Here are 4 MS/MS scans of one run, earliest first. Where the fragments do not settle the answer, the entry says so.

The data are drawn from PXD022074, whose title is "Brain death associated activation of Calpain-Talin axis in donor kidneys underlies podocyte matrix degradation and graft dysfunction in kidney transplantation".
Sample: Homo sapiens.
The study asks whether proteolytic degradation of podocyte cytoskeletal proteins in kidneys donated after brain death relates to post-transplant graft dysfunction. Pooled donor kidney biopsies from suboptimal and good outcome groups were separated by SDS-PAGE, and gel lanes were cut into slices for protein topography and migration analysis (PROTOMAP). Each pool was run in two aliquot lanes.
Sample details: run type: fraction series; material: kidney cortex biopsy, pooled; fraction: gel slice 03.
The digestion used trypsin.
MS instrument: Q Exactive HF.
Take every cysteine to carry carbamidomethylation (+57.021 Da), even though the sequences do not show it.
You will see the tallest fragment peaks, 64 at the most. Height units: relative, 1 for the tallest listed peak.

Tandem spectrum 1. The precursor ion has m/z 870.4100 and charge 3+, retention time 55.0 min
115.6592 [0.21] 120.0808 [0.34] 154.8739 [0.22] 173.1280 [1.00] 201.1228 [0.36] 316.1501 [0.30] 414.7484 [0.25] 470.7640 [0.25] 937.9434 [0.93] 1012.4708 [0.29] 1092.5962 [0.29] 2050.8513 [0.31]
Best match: SLDFGDVPIDSDVHVSSTCSEITK picked at isotope +1 [0.60]
Assigned peaks: 1012.4708 is y9, 937.9434 is y17^2, 201.1228 is b2, 316.1501 is b3, 173.1280 is a2, 120.0808 is Imm-F

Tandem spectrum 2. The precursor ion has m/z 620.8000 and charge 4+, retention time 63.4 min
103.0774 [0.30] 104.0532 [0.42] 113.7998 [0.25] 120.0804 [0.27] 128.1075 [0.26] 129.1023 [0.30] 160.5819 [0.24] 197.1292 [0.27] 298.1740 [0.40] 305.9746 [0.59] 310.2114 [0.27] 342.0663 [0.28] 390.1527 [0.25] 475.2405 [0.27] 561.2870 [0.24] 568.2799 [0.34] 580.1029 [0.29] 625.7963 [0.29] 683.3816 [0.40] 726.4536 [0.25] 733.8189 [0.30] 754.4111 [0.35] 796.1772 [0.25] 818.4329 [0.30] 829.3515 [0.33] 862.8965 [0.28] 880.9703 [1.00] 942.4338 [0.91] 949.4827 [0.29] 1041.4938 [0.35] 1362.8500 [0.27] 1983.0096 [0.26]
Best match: LRDLQGAMDDLDADMKEAESVR picked at isotope +2 [0.90]
Share of listed intensity explained: 24%
From protein: Utrophin (UTRN, P46939)
Residues whose order the peaks leave open: L1-G6, M8-L11, A13-D14, K16-R22
Assigned peaks: 818.4329 is y7, 949.4827 is y8, 475.2405 is y8^2, 568.2799 is y10^2, 625.7963 is y11^2, 683.3816 is b6, 754.4111 is b7, 104.0532 is Imm-M

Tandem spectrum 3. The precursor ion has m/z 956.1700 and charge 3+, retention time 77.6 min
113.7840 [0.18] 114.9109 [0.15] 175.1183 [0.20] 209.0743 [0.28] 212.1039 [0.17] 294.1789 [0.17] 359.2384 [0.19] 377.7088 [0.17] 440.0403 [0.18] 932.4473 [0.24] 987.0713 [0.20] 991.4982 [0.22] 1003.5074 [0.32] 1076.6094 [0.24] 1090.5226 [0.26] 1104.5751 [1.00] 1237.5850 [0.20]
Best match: SIIMRENFIPTIVNFSAEEISDAIR picked at isotope +1 [0.85]
Share of listed intensity explained: 55%
From protein: Cytoplasmic dynein 1 heavy chain 1 (DYNC1H1, Q14204)
Residues whose order the peaks leave open: S1-F8, P10-N14, A17-D22, A23-I24
Assigned peaks: 175.1183 is y1, 359.2384 is y3, 1003.5074 is y9, 1090.5226 is y10, 1237.5850 is y11, 991.4982 is b8, 1104.5751 is b9

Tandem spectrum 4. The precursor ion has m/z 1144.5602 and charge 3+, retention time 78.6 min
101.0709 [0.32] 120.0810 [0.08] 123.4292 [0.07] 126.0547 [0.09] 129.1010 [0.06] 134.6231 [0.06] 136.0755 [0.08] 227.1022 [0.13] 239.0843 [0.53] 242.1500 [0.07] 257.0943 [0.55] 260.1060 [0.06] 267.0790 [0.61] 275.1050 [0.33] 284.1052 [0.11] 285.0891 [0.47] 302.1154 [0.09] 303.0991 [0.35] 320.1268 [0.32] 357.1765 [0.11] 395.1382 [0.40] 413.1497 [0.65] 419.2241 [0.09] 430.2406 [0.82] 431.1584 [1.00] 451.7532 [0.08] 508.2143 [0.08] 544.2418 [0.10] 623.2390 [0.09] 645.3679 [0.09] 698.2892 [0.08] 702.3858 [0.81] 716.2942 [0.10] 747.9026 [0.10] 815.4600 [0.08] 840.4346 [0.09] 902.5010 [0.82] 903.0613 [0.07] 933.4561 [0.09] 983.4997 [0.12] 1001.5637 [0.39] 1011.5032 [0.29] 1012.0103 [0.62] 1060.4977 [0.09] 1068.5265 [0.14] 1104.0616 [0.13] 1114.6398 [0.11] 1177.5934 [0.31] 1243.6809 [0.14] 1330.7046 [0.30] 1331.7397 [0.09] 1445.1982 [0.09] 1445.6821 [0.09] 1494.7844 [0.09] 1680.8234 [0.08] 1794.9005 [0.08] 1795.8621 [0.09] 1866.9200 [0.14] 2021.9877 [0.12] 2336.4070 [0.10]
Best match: (ac)-EMQLDGYSIFAIGVADADYSELVSIGSKPSAR [0.85]
Share of listed intensity explained: 64%
From protein: Collagen alpha-1(XIV) chain (COL14A1, Q05707)
Residues whose order the peaks leave open: E1-M2, D5-G6, Y7-I12, G13-V14, A17-Y19, S27-K28, P29-R32
Assigned peaks: 430.2406 is y4, 645.3679 is y6, 702.3858 is y7, 815.4600 is y8, 902.5010 is y9, 451.7532 is y9^2, 1001.5637 is y10, 1114.6398 is y11, 1243.6809 is y12, 1330.7046 is y13, 840.4346 is y16^2, 1794.9005 is y17, 933.4561 is y18^2, 2021.9877 is y20, 1011.5032 is y20^2, 303.0991 is b2, 431.1584 is b3, 544.2418 is b4, 716.2942 is b6, 285.0891 is b2-18, 413.1497 is b3-18, 698.2892 is b6-18, 275.1050 is a2, 242.1500 is int QL, 260.1060 is int MQ, 357.1765 is int QLD, 419.2241 is int SIFA, 101.0709 is Imm-Q, 120.0810 is Imm-F, 136.0755 is Imm-Y, 1012.0103 is y20^2 isotope